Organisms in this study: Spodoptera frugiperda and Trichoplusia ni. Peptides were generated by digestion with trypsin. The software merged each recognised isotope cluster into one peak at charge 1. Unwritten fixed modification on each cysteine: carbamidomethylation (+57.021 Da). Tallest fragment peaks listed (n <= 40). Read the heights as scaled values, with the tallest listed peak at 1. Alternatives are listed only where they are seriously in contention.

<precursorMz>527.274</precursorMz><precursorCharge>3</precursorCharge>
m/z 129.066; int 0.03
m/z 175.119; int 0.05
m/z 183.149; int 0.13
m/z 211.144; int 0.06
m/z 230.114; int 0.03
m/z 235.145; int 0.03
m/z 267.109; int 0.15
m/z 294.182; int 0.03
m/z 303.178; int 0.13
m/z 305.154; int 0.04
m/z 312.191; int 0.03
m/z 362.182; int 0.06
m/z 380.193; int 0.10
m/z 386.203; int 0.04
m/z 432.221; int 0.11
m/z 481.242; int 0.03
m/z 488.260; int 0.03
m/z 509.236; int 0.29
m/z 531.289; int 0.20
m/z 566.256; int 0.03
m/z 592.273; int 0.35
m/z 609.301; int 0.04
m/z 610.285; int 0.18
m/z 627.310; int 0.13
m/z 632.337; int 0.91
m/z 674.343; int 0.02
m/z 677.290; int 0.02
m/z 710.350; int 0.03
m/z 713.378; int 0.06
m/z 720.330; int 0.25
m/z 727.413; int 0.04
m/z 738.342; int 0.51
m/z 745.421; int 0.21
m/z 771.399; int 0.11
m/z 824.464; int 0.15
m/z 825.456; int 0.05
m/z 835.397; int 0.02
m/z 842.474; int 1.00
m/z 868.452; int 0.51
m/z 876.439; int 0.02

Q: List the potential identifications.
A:
- HELETQPLTVEQR (99%)

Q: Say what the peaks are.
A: 175.119 y1 | 303.178 y2 | 432.221 y3 | 531.289 y4 | 632.337 y5 | 745.421 y6 | 842.474 y7 | 267.109 b2 | 380.193 b3 | 509.236 b4 | 610.285 b5 | 738.342 b6 | 835.397 b7 | 727.413 y6-H2O | 824.464 y7-H2O | 362.182 b3-H2O | 592.273 b5-H2O | 720.330 b6-H2O | 481.242 a4 | 710.350 a6 | 183.149 PL-CO internal | 211.144 PL internal | 230.114 TQ internal | 294.182 PLT-H2O internal | 312.191 PLT internal

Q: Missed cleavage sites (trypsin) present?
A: No missed sites.

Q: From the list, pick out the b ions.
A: b2, b3, b4, b5, b6 and b7.

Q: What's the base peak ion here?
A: mz=842.474; ion=y7; description=the last 7 residues (PLTVEQR), charge 1+

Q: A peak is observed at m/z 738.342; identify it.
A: Assignment for m/z 738.342: b6, i.e. the first 6 residues (HELETQ), charge 1+.